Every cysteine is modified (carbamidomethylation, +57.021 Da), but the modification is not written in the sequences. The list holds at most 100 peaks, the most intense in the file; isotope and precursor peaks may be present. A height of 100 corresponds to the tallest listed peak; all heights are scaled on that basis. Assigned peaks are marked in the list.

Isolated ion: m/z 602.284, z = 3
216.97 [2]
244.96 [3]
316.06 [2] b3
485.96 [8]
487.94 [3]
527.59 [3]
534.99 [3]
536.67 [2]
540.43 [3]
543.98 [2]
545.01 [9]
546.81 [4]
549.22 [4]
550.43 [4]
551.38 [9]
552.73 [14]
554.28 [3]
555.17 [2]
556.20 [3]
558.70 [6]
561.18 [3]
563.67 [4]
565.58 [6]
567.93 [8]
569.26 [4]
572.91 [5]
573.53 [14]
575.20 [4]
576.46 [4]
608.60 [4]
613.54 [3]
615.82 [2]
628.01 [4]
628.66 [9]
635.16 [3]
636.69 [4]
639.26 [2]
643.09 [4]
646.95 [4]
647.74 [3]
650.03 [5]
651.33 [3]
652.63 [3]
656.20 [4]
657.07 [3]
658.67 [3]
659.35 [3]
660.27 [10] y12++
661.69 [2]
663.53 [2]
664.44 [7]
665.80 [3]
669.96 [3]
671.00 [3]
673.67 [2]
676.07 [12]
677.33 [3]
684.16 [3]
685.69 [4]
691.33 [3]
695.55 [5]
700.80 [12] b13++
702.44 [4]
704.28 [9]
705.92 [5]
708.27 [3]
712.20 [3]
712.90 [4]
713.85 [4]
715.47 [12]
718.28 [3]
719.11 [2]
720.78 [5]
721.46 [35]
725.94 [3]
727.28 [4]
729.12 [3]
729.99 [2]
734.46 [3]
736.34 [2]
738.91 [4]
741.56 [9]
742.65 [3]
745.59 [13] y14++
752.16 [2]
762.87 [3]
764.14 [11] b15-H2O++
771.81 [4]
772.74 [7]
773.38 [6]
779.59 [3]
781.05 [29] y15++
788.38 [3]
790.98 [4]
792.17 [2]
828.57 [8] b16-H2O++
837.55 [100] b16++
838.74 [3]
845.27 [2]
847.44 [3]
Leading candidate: DEAGLPTKMRGEDGSEI [high]
Modified residues: none; Explained intensity: 30%; Backbone bonds with an ion: 5 of 16; Protein match: Probable cysteine--tRNA ligase (SPAC29E6.06c, Q09860); Location: 705-721; Measured neutral mass: 1803.830 Da; Stretches of unproven order: D1-E2, G4-L5, P6-D13, G14-E16

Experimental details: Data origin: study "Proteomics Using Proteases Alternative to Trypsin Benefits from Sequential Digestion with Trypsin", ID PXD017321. organism=Schizosaccharomyces pombe OY26. Data were collected with CID fragmentation on LTQ Orbitrap Elite. Fragment m/z values are accurate only to about 0.5.